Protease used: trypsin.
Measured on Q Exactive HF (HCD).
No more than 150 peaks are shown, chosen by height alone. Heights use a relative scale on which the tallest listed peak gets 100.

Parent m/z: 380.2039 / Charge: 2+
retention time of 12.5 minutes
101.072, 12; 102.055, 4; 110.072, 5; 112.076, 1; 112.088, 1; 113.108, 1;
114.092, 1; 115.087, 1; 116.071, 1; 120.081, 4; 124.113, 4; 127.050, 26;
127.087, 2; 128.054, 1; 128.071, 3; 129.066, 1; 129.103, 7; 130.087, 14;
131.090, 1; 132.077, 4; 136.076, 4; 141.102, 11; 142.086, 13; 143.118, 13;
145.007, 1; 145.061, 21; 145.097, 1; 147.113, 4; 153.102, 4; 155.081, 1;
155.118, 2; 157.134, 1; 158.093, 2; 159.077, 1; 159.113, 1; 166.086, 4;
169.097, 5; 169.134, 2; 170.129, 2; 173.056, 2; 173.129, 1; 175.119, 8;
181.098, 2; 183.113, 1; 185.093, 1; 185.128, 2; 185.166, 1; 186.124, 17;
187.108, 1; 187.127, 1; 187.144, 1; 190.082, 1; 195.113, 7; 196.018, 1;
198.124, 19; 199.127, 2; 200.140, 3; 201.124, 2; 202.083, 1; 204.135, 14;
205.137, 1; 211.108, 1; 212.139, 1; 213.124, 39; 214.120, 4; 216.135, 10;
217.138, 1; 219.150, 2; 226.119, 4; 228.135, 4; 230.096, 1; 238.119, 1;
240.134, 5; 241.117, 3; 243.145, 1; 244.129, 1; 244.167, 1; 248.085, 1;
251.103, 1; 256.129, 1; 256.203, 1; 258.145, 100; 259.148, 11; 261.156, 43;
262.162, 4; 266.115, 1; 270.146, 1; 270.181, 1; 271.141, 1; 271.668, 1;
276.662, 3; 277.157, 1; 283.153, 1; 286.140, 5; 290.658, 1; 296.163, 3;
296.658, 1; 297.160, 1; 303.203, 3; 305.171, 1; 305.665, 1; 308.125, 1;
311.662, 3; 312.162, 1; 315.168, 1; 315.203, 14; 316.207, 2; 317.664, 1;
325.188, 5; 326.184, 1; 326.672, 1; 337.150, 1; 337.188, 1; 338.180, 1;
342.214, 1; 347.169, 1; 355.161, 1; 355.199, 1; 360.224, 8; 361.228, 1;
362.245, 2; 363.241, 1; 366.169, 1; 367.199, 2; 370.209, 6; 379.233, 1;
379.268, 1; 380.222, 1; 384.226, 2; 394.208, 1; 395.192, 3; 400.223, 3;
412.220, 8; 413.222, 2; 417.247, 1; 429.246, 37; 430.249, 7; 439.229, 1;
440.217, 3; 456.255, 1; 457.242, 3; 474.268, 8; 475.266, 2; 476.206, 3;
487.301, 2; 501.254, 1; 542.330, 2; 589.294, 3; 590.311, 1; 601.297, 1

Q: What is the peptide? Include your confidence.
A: (cam)-LSPGSGGK [90%]

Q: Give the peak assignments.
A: 129.103 y1-H2O, 130.087 y1-NH3, 131.090 y1-NH3 isotope, 143.118 a1, 147.113 y1, 166.086 y4-NH3++, 186.124 y2-H2O, 187.108 y2-NH3, 187.127 y2-H2O isotope, 202.083 int. GSG, 204.135 y2, 205.137 y2 isotope, 240.134 b2-H2O, 243.145 y3-H2O, 244.129 y3-NH3, 258.145 b2, 259.148 b2 isotope, 261.156 y3, 262.162 y3 isotope, 337.188 b3-H2O, 355.199 b3, 384.226 a4, 394.208 b4-H2O, 412.220 b4, 413.222 b4 isotope, 589.294 y7

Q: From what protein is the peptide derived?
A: Centrosomal protein kizuna (PAL_GLEAN10024003, L5JZL2), residues 468 to 475.